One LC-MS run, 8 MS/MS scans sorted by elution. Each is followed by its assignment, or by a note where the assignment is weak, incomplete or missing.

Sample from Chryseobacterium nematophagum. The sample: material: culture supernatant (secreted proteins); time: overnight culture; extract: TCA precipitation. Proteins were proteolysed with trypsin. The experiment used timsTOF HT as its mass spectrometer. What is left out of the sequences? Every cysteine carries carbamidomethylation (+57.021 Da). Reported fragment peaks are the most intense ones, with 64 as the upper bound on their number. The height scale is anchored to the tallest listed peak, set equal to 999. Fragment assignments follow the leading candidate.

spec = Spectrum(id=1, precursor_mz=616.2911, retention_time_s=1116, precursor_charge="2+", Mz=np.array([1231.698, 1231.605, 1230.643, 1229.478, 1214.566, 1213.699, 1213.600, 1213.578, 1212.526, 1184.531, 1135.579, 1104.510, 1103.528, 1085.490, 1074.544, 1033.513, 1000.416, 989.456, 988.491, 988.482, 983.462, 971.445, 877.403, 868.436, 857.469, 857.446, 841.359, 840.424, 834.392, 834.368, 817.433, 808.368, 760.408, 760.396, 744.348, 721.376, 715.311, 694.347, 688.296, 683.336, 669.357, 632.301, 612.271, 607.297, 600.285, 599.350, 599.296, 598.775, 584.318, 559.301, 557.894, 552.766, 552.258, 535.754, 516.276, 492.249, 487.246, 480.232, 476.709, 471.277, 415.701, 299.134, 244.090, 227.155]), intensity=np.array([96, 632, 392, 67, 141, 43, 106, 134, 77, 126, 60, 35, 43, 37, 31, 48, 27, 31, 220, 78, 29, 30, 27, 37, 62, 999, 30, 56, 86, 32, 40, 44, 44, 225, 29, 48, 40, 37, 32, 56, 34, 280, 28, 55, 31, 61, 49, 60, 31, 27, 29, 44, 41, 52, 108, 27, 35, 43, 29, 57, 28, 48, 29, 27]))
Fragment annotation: 632.301 [y5]; 760.396 [y6 +K]; 857.446 [y7 +P]; 988.491 [y8 +M]; 1103.528 [y9 +N(+0.98)]; 552.258 [y9++]; 244.090 [b3 +GAN(+0.98)]; 600.285 [b6 +MPK]; 715.311 [b7 +D]; 840.424 [y7-NH3]; 971.445 [y8-NH3]; 1085.490 [y9-H2O]; 607.297 [precursor-H2O++]; 683.336 [PKDNVE internal]
Putative peptide: GAN(+0.98)MPKDNVER (confidence 99%)
Molecular formula: C49H82N16O19S

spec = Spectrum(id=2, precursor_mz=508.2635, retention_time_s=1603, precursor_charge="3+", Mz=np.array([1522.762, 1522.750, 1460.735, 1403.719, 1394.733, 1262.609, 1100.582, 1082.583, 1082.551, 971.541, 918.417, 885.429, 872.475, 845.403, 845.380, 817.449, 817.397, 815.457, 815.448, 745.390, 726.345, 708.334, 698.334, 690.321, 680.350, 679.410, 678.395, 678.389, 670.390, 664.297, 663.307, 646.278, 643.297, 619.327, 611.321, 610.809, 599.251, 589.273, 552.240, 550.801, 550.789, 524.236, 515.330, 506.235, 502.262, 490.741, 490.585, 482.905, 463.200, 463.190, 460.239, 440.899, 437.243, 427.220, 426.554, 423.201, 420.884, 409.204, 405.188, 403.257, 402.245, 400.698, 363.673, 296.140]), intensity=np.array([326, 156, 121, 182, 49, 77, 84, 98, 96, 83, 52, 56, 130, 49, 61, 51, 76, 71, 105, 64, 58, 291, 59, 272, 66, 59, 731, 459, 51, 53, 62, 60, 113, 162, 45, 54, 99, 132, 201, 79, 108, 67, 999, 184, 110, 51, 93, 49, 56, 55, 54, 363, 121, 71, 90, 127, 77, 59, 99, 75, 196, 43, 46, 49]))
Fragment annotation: 402.245 [y3 +NLR]; 515.330 [y4 +L]; 678.395 [y5 +Y]; 815.448 [y6 +H]; 872.475 [y7 +G]; 971.541 [y8 +V]; 1100.582 [y9 +E]; 550.801 [y9++]; 619.327 [y10++ +H]; 423.201 [b4]; 552.240 [b5 +E]; 708.334 [b7 +VG]; 845.380 [b8 +H]; 1082.583 [y9-H2O]; 610.809 [y10-NH3++]; 1403.719 [y12-H2O]; 405.188 [b4-H2O]; 690.321 [b7-H2O]; 817.397 [a8]; 502.262 [precursor-H2O+++]
Putative peptide: TT(-18.01)THEVGHYLNLR (confidence 30%) / TTT(-18.01)HEVGHYLNLR (confidence 30%) / T(-18.01)TTHEVGHYLNLR (confidence 30%)
Too few site-determining ions to place the modification firmly.

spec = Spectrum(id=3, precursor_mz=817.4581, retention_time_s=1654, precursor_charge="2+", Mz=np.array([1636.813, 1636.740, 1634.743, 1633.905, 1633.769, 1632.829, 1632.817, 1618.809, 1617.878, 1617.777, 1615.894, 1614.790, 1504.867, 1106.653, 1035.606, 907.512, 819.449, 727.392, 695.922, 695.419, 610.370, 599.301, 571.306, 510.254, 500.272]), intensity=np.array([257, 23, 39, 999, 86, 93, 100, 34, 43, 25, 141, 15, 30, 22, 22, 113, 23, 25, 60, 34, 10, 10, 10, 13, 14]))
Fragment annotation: 907.512 [y8]; 1035.606 [y9 +K]; 1106.653 [y10 +A]; 610.370 [y11++ +L]; 695.419 [y13++ +GL]; 1504.867 [y14 +N(+0.98)]; 599.301 [b6]; 727.392 [b7 +K]; 510.254 [b5-H2O]; 571.306 [a6]; 1633.905 [precursor]
Putative peptide: EN(+0.98)GLLAKPTHGNIIR (confidence 85%)
Molecular formula: C71H120N22O22

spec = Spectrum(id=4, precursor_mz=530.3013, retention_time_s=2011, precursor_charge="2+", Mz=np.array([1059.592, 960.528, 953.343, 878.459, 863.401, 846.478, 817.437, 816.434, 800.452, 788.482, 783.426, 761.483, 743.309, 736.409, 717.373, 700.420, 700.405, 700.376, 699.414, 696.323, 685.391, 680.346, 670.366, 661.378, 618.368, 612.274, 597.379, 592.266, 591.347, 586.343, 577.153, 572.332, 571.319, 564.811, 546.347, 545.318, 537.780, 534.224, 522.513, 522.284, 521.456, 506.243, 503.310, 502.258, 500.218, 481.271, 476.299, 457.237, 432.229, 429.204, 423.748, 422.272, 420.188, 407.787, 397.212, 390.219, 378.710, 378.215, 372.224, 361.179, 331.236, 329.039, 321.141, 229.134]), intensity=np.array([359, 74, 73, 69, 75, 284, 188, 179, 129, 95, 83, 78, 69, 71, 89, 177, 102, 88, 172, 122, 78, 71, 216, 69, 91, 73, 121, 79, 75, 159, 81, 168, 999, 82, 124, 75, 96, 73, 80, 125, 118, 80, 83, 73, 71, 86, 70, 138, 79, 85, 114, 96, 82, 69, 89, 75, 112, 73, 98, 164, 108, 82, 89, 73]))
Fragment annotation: 361.179 [y3 +ADR]; 571.319 [y5 +PL]; 846.478 [y7 +FK]; 423.748 [y7++]; 960.528 [y8 +N]; 586.343 [b5]; 699.414 [b6 +L]; 457.237 [y4-NH3]; 1059.592 [precursor]
Putative peptide: VNFKPLADR (confidence 95%)
Molecular formula: C48H78N14O13 | Cleavage: one end was not made by the enzyme

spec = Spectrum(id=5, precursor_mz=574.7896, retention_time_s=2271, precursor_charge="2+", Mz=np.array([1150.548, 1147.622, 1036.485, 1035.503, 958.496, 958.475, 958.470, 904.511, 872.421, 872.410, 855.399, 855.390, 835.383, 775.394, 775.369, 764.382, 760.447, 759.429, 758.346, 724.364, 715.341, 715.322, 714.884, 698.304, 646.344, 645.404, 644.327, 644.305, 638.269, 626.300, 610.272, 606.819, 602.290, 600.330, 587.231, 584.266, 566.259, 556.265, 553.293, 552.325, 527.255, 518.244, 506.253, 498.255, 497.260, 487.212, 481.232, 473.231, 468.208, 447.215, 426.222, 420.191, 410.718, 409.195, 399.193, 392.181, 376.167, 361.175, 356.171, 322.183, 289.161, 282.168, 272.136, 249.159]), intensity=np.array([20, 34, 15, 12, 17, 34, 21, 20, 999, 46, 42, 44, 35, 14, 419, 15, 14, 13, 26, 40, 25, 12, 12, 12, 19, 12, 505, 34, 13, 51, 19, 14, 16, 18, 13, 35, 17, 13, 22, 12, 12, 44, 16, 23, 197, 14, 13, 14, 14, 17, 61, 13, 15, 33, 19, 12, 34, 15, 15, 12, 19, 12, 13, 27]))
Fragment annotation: 289.161 [y2 +NR]; 426.222 [y3 +H]; 497.260 [y4 +A]; 644.327 [y5 +F]; 775.369 [y6 +M]; 872.421 [y7 +P]; 518.244 [y8++ +Y]; 272.136 [y2-NH3]; 409.195 [y3-NH3]; 758.346 [y6-NH3]; 855.390 [y7-NH3]; 249.159 [a2]; 356.171 [FAH internal]; 376.167 [PMF internal]; 487.212 [MFAH internal]; 584.266 [PMFAH internal]
Putative peptide: LYPMFAHNR (confidence 99%)
Molecular formula: C53H77N15O12S | Cleavage: one end was not made by the enzyme

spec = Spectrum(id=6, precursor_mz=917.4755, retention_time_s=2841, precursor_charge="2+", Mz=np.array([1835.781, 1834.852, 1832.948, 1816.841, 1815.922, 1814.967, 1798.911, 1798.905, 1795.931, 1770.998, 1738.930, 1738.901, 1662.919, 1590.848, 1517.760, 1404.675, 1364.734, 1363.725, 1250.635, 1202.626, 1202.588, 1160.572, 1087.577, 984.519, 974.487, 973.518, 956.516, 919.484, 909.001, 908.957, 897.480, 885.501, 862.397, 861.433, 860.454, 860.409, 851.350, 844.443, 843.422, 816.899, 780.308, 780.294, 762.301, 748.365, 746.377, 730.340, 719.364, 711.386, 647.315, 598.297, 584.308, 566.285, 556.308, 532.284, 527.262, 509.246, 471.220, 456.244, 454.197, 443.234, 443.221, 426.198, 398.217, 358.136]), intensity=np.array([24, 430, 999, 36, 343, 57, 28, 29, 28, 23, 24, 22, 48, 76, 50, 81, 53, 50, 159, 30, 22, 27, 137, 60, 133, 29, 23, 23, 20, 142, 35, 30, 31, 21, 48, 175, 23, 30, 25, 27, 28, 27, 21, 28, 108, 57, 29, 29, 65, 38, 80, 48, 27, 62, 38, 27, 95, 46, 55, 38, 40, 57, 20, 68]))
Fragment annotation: 532.284 [y4]; 647.315 [y5 +N(+0.98)]; 746.377 [y6 +V]; 974.487 [y8 +ID]; 1087.577 [y9 +L]; 1250.635 [y10 +Y]; 1363.725 [y11 +L]; 1590.848 [y13 +NI]; 358.136 [b3 +QDN]; 471.220 [b4 +I]; 584.308 [b5 +L]; 860.454 [b7 +YL]; 844.443 [y14-H2O++]; 454.197 [b4-NH3]; 566.285 [b5-H2O]; 730.340 [b6-NH3]; 843.422 [b7-NH3]; 956.516 [b8-NH3]; 443.221 [a4]; 556.308 [a5]; 908.957 [precursor-NH3++]; 456.244 [DNIL internal]; 1364.734 [y11 isotope]
Putative peptide: QDNILYLIDVN(+0.98)NKDR (confidence 95%)
Molecular formula: C79H128N22O28

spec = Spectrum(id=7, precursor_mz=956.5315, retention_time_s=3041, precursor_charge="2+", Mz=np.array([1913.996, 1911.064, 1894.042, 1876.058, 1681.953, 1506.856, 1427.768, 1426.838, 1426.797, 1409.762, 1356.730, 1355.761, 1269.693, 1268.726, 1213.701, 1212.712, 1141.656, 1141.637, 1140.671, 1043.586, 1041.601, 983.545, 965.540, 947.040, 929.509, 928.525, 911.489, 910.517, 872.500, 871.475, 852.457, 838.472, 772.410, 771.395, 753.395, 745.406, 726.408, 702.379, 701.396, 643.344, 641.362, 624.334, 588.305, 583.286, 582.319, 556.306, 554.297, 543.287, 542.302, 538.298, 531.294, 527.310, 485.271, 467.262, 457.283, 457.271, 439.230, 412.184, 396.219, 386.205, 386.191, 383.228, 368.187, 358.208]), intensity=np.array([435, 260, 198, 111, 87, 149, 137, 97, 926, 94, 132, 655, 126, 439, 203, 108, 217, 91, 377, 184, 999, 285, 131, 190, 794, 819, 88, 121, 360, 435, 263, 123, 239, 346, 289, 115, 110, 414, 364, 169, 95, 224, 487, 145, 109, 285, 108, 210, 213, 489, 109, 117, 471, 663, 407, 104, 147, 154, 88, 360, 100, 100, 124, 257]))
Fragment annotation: 531.294 [y5]; 588.305 [y6 +G]; 701.396 [y7 +L]; 928.525 [y10 +GGI]; 1041.601 [y11 +I]; 1140.671 [y12 +V]; 1268.726 [y14 +GA]; 1355.761 [y15 +S]; 1426.797 [y16 +A]; 1681.953 [y19 +VGV]; 386.205 [b5]; 485.271 [b6 +V]; 556.306 [b7 +A]; 643.344 [b8 +S]; 771.395 [b10 +GA]; 983.545 [b12 +VI]; 911.489 [y10-NH3]; 1409.762 [y16-NH3]; 368.187 [b5-H2O]; 467.262 [b6-H2O]; 538.298 [b7-H2O]; 753.395 [b10-H2O]; 852.457 [b11-H2O]; 965.540 [b12-H2O]; 358.208 [a5]; 947.040 [precursor-H2O++]; 1911.064 [precursor]
Putative peptide: GTAVGVASGAVIGGILGNNVGK with an M+1 precursor (confidence 90%)
Molecular formula: C82H143N25O27

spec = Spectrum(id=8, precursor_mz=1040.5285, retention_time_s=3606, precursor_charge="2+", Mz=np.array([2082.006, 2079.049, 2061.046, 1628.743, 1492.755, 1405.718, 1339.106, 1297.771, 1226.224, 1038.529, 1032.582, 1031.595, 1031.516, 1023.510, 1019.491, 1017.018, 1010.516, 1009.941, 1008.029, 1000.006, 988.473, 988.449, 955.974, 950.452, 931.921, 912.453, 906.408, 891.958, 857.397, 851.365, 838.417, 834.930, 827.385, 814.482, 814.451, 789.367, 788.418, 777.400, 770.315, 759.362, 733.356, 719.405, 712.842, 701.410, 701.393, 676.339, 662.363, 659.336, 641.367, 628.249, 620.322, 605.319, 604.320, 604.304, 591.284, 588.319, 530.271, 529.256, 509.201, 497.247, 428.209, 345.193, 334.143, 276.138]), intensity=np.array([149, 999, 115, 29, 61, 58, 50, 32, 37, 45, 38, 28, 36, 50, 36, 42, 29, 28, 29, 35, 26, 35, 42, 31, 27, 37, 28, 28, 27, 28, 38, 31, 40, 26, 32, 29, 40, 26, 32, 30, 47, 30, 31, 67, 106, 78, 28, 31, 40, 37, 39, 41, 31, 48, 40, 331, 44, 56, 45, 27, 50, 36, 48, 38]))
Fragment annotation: 588.319 [y5]; 701.410 [y6 +I]; 814.482 [y7 +L]; 428.209 [b4]; 529.256 [b5 +T]; 676.339 [b6 +F]; 1492.755 [b13]; 759.362 [b7-H2O]; 906.408 [b8-H2O]; 1019.491 [b9-H2O]; 1031.516 [precursor-H2O++]
Putative peptide: Q(+0.98)GLQTFTM(+15.99)INDLIPNMVK (confidence 40%) / QGLQ(+0.98)TFTM(+15.99)INDLIPNMVK (confidence 30%)
Too few site-determining ions to place the modification firmly.